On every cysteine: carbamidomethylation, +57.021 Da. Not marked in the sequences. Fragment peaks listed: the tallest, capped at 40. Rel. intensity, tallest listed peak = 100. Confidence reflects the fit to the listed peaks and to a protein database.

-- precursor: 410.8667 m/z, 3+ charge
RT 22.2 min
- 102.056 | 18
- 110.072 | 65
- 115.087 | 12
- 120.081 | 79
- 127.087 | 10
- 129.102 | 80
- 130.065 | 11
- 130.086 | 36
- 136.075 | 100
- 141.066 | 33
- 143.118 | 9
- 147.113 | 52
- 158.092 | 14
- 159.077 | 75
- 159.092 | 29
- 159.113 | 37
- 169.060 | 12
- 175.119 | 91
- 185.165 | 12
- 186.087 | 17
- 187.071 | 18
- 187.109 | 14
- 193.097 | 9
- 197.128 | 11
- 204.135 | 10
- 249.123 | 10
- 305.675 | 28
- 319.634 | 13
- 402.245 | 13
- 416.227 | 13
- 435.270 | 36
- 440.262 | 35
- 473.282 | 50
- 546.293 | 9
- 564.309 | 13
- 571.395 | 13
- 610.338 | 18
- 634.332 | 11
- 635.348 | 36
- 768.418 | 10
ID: DAEFASHALNR
Match probability: 99%
Molecular formula: C52H79N17O18
Precursor error: -0.5 ppm
Share of listed intensity explained: 42%
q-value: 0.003
Organism: Phaeodactylum tricornutum
Order taken from the database: D1-A2, E3-F4, A5-S6, L9-N10
Ions assigned:
- 175.12: y1
- 402.25: y3
- 473.28: y4
- 610.34: y5
- 305.68: y5++
- 768.42: y7
- 187.07: b2
- 158.09: y1-NH3
- 169.06: b2-H2O
- 159.08: a2
- 102.06: E immonium
- 110.07: H immonium
- 120.08: F immonium

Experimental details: The sample was taken from Phaeodactylum tricornutum. Sample details: strain: Pt1 CCMP2561; material: cells; time: 7 days. Protease for the digest: trypsin. Recorded with HCD fragmentation (instrument: Q Exactive HF).